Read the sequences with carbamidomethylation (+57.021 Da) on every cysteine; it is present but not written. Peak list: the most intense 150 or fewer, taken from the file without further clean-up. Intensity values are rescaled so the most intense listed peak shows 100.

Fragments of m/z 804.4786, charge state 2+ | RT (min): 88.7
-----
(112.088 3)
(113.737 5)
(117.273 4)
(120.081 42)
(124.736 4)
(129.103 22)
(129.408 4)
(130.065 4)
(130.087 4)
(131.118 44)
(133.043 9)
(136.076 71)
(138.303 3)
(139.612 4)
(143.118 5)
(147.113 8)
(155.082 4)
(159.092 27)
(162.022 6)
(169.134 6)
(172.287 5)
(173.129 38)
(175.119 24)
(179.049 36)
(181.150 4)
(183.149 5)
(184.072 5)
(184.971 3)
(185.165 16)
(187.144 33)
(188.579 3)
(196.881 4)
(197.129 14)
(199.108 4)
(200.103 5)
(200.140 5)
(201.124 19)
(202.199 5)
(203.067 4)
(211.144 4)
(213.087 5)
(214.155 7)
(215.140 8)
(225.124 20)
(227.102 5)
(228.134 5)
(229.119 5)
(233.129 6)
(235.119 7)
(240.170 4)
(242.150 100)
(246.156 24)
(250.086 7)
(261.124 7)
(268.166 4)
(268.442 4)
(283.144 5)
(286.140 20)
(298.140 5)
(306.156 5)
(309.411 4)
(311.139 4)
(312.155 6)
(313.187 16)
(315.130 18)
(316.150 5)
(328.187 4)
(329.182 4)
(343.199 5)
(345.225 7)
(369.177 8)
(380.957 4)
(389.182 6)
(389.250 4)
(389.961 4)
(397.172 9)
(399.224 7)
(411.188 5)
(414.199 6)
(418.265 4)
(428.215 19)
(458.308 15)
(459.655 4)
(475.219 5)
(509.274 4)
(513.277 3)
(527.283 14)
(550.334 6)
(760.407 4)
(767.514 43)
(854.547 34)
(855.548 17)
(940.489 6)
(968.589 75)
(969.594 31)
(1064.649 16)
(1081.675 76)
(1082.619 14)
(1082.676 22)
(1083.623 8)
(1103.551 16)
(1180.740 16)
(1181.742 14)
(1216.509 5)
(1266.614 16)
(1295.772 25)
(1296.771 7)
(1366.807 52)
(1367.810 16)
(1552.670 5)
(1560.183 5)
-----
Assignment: LQADVLNSPLVIVAR (75%); or LQADVLNSPLVLVAR (20%)
The sequence fits with Ile and with Leu.
Measured neutral mass: 1606.943 Da
Ion assignments (top candidate):
- b2, 242.15
- y10, 1081.68
- y9, 968.59
- y13, 1366.81
- y7, 767.51
- y8, 854.55
- y9 iso1, 969.59
- y12, 1295.77
- y2, 246.16
- y1, 175.12
- y10 iso1, 1082.68
- b2-NH3, 225.12
- internal ADV, 286.14
- b4, 428.22
- internal QAD, 315.13
- y8 iso1, 855.55
- y10-NH3, 1064.65
- y11, 1180.74
- y13 iso1, 1367.81
- b3, 313.19
- y4, 458.31
- y11 iso1, 1181.74
- b5, 527.28
- a2, 214.16
- internal ADVL, 399.22
- y12 iso1, 1296.77
- y3, 345.23
- internal QADV, 414.20
- internal LN-CO, 200.14
- internal QA, 200.10
- internal LN, 228.13
- b4-NH3, 411.19
- internal PL-CO, 183.15
- internal DVL, 328.19
- internal PL, 211.14
- b5-H2O, 509.27
- immonium R-NH3, 112.09

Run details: enzyme=trypsin. Instrument used: Q Exactive.